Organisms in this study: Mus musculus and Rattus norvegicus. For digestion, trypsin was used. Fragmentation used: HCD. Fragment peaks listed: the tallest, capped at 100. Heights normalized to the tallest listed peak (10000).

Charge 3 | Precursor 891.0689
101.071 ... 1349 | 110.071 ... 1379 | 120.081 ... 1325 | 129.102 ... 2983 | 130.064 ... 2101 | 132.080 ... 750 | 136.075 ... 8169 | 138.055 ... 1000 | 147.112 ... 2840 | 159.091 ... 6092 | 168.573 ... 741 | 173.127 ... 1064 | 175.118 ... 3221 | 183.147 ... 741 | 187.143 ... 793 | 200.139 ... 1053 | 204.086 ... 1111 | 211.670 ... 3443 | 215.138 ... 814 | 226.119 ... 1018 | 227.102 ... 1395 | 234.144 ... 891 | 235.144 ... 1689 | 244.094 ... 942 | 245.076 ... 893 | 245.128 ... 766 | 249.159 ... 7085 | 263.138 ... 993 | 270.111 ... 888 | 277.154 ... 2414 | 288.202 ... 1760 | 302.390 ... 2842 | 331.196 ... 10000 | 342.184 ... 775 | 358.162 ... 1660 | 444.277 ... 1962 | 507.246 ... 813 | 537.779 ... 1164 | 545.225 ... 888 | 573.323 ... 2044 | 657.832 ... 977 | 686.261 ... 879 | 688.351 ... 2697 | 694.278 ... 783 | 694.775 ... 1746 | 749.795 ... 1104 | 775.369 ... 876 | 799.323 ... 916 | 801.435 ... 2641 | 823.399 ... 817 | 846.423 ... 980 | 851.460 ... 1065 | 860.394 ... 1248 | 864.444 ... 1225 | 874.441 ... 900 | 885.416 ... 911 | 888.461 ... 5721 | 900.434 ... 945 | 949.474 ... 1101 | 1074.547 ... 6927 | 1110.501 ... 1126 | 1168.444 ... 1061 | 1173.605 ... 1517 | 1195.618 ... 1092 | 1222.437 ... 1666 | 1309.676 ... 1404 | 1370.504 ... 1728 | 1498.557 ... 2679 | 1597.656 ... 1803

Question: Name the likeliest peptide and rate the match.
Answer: YIMEEHDSYSDQVWSIDELPSK
Probability: 0.99

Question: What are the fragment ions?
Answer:
147.112 → y1
234.144 → y2
331.196 → y3
444.277 → y4
573.323 → y5
688.351 → y6
801.435 → y7
888.461 → y8
1074.547 → y9
537.779 → y9^2
1173.605 → y10
277.154 → b2
1168.444 → b9
1370.504 → b11
1498.557 → b12
749.795 → b12^2
1597.656 → b13
799.323 → b13^2
129.102 → y1-H2O
249.159 → a2
244.094 → int(DQ)
245.076 → int(DE)
245.128 → int(IM)
358.162 → int(IDE)
101.071 → imm(Q)
110.071 → imm(H)
136.075 → imm(Y)
159.091 → imm(W)

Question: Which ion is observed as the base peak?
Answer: m/z 331.196 is identified as y3, representing the last 3 residues (PSK), charge 1+.

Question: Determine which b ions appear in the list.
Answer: b2, b9, b11, b12 and b13.

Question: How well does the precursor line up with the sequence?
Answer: The m/z calculates to 891.0671, so the error is +2.0 ppm.